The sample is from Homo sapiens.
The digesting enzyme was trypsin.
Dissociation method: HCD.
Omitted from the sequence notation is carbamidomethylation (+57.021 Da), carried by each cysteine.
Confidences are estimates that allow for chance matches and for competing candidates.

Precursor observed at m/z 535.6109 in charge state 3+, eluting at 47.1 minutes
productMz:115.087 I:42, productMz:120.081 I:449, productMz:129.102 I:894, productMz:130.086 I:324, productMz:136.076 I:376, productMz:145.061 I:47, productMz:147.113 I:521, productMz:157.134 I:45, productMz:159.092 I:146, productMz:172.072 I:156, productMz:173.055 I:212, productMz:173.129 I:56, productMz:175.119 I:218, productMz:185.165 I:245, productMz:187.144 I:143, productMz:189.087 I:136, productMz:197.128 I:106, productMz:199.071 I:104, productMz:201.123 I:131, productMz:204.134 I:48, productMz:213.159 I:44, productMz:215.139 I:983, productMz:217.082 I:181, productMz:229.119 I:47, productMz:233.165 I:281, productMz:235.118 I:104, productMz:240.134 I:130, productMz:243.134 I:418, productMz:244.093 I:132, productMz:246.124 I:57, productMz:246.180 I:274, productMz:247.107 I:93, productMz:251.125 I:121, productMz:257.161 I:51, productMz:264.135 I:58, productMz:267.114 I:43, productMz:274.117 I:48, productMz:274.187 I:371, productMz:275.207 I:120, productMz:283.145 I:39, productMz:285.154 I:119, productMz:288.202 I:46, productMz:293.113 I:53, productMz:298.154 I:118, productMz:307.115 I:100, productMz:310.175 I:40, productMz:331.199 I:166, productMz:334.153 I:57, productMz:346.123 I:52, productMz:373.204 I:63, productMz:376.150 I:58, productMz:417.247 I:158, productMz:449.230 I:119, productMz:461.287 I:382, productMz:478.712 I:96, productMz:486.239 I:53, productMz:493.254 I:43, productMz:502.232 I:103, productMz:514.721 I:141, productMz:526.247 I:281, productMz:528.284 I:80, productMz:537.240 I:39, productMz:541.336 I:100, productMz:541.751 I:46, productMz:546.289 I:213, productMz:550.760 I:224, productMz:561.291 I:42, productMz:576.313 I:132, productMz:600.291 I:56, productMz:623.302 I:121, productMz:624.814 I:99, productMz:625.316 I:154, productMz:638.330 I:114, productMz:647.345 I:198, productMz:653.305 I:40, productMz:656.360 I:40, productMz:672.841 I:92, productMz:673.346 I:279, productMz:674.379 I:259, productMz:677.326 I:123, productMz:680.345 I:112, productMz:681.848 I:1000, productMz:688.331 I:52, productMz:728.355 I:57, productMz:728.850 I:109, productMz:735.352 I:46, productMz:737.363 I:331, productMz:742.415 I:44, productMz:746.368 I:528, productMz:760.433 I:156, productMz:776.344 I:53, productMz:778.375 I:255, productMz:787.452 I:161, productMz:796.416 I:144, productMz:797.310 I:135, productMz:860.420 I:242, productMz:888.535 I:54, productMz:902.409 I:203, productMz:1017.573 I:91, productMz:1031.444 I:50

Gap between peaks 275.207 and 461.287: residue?
Gap: 186.080 | Match: tryptophan (W) | Residue mass: 186.079

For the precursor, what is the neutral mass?
1603.811 Da = 3 × (m/z − 1.00728).

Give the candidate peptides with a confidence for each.
LESEEEKLADWKK (0.99)

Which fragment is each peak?
* 147.113 = y1
* 275.207 = y2
* 461.287 = y3
* 576.313 = y4
* 647.345 = y5
* 760.433 = y6
* 888.535 = y7
* 1017.573 = y8
* 638.330 = y10^2
* 681.848 = y11^2
* 746.368 = y12^2
* 243.134 = b2
* 129.102 = y1-18
* 130.086 = y1-17
* 672.841 = y11-18^2
* 737.363 = y12-18^2
* 215.139 = a2
* 346.123 = internal ESE
* 159.092 = imm. W

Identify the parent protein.
RNA-binding protein 5 (RBM5, P52756), residues 634 to 646.

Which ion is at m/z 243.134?
m/z: 243.134 | Ion: b2 | Description: the first 2 residues (LE), charge 1+

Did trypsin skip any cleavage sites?
Cleavage did not occur after K7 and K12; the total is 2.